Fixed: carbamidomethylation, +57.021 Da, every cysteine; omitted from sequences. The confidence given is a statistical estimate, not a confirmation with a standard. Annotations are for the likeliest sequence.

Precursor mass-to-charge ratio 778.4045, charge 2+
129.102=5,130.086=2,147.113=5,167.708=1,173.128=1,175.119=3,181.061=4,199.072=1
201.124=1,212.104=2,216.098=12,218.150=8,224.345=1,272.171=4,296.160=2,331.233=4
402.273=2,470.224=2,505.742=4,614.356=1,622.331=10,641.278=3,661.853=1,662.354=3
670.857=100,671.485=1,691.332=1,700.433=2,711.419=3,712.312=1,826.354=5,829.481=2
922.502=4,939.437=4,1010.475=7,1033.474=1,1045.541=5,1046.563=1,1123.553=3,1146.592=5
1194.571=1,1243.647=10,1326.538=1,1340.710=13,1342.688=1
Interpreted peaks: y1 147.113 | y2 218.150 | y3 331.233 | y4 402.273 | y7 700.433 | y8 829.481 | y10 1045.541 | y11 1146.592 | y12 1243.647 | y12++ 622.331 | y13 1340.710 | y13++ 670.857 | b2 216.098 | y1-H2O 129.102 | y1-NH3 130.086 | y2-NH3 201.124 | y13-H2O++ 661.853 | y13-NH3++ 662.354 | b2-NH3 199.072 | PPT internal 296.160 | PPTSEE internal 641.278
ID: SQPPTSEEANLALAK (high, 99%)
Modifications: none; Theoretical neutral mass: 1554.7890 Da; Matched intensity: 77%; Cleavages seen: 10 of 14; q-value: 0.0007; Observed mass: 1554.794 Da

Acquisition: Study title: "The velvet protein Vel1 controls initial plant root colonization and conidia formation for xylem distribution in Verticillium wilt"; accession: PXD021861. The sample was sourced from Verticillium dahliae JR2. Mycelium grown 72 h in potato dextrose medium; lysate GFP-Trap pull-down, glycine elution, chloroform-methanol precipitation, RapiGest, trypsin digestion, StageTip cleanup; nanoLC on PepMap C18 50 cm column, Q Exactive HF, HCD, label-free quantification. Sample details: strain: JR2; material: vegetative mycelium; medium: potato dextrose medium; time: 72 h growth; extract: GFP-Trap affinity pull-down eluate. The protease here was trypsin. Setup: Q Exactive HF, HCD.